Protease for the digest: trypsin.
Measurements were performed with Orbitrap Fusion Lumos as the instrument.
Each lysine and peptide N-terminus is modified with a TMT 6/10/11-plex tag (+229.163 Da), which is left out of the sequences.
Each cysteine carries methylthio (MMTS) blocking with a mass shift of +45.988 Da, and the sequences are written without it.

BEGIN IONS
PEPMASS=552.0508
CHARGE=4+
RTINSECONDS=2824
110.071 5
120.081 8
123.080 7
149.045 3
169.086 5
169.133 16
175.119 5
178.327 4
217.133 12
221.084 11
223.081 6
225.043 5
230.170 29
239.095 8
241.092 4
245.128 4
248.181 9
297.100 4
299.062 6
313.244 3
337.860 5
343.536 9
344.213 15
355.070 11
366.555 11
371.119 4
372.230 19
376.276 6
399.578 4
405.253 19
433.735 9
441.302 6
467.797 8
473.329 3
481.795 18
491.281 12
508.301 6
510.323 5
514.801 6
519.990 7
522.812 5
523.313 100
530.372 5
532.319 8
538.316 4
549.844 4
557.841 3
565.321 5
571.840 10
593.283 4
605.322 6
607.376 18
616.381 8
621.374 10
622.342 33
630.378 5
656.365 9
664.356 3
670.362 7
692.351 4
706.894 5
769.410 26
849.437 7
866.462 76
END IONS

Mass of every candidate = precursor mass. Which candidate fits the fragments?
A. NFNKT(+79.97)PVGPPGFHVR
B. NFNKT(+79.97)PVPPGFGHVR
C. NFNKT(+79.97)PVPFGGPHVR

NFNKT(+79.97)PVPFGGPHVR, listed as C. Matched b and y ions stand at 8 for A, 9 for B and 13 for C.

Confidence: 0.99
Annotated peaks: {"110.07": "immonium H", "120.08": "immonium F", "175.12": "y1", "217.13": "internal PF-CO", "230.17": "tag ion", "245.13": "internal PF", "344.21": "b1", "433.74": "y8++", "481.80": "b4++", "491.28": "b2", "508.30": "y4", "523.31": "b5-H3PO4++", "565.32": "y5", "571.84": "b6-H3PO4++", "593.28": "internal PFGGPH", "605.32": "b3", "621.37": "b7-H3PO4++", "622.34": "y6", "670.36": "b7++", "769.41": "y7", "849.44": "b11++", "866.46": "y8"}